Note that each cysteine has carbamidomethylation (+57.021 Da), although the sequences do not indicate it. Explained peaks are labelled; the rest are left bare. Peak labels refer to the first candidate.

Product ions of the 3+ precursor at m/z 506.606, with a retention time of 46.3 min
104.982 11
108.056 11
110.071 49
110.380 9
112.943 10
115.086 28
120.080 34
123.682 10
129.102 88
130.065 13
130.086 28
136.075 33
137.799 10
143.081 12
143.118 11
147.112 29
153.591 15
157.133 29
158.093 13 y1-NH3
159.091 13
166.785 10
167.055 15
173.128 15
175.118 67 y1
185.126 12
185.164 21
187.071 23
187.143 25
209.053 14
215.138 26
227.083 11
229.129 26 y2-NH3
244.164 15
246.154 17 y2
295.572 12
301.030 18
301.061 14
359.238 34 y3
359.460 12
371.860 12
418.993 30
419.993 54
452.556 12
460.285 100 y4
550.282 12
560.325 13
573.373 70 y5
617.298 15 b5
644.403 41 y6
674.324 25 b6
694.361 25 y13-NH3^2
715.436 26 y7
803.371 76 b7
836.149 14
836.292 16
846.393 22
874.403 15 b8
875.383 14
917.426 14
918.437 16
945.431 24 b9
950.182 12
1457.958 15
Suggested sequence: LRDTMGEAAITIAR [99%]
Formula: C63H112N20O21S; Share of listed intensity explained: 38%; Bond coverage: 9 of 13; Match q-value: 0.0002; From protein: Pyruvate carboxylase, subunit A (pycA, A0A0K2GAB2); Species: Nitrospira moscoviensis; Precursor neutral mass: 1516.796 Da

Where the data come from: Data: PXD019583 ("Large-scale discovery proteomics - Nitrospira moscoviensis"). The biological material was derived from Nitrospira moscoviensis. Experimental condition: run type: fraction series; strain: M-1; genome: NZ_CP011801.1; material: cells; medium: NOB mineral salts medium with nitrite; setting: membrane bioreactor, steady state; extract: soluble protein fraction, high pH reversed-phase fractionated; fraction: high pH fraction 5. The proteins were cleaved with trypsin. Mass spectrometer used: Q Exactive.